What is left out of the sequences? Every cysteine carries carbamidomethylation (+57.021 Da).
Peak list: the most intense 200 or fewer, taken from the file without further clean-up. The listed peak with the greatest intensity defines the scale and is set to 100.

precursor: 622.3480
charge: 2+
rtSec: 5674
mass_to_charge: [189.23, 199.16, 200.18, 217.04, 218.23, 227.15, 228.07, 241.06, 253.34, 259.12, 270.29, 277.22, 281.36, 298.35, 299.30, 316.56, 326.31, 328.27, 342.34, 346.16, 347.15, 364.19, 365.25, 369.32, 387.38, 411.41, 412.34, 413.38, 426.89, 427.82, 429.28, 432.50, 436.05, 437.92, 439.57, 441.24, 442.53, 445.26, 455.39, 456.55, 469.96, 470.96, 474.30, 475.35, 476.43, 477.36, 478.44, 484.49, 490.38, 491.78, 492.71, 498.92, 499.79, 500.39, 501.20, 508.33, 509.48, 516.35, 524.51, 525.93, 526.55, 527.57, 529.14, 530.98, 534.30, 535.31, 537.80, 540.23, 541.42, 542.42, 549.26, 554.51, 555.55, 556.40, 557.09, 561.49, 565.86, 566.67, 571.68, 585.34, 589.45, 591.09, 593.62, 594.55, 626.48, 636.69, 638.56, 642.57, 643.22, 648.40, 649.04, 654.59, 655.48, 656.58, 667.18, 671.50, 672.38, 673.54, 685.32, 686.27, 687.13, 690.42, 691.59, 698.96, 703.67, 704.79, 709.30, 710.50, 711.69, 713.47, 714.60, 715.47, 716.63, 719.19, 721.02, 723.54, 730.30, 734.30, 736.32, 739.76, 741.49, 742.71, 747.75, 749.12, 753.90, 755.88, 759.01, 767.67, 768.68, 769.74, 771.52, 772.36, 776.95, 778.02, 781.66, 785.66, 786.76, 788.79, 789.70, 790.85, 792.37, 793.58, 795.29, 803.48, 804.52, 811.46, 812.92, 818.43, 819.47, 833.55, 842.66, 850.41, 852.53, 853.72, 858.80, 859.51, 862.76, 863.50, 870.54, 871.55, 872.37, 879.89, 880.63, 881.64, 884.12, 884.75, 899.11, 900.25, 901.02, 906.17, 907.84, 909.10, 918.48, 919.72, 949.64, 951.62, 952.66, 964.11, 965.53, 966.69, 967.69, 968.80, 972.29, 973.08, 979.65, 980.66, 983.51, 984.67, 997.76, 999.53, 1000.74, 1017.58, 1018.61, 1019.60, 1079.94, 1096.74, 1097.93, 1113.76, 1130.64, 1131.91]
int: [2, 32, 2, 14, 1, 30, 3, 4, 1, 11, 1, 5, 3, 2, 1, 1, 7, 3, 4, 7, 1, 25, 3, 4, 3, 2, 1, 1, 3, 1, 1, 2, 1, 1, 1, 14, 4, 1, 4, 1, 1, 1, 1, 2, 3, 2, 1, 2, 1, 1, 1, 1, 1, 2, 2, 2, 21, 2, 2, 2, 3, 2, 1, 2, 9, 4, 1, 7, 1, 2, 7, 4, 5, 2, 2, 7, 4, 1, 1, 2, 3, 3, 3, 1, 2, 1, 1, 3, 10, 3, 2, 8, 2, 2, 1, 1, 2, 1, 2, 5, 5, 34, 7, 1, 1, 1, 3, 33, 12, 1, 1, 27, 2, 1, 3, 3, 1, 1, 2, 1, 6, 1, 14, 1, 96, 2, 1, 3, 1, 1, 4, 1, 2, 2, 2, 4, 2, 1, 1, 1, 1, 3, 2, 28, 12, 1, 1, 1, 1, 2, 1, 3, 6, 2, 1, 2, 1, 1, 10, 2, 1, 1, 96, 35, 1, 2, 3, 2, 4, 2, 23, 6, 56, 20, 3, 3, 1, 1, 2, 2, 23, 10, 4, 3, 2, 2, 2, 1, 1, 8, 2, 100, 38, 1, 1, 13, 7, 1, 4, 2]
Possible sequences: {"LLVDIRGISEE": 0.99}
Modifications: none | Error: -0.4 ppm | Bonds covered: 9 of 10 | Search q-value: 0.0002 | From protein: Adenosylhomocysteinase (pi047, O13639) | Residues the ladder does not order: G7-I8
Peaks accounted for: 277.22: y2, 364.19: y3, 534.30: y5, 690.42: y6, 803.48: y7, 918.48: y8, 1017.58: y9, 509.48: y9^2, 1130.64: y10, 227.15: b2, 326.31: b3, 441.24: b4, 554.51: b5, 710.50: b6, 880.63: b8, 967.69: b9, 1096.74: b10, 259.12: y2-H2O, 346.16: y3-H2O, 516.35: y5-H2O, 999.53: y9-H2O, 949.64: b9-H2O, 199.16: a2, 365.25: y3 iso1, 691.59: y6 iso1, 711.69: b6 iso1, 804.52: y7 iso1, 881.64: b8 iso1, 968.80: b9 iso1, 1018.61: y9 iso1, 1097.93: b10 iso1

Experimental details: The sample was sourced from Schizosaccharomyces pombe OY26. Sample details: strain: oy26; material: whole cell lysate; extract: in-gel digest with GluC. Cleaved with Glu-C. Acquisition details: instrument LTQ Orbitrap Elite, fragmentation CID. The fragment scans are low resolution (about ±0.5 m/z).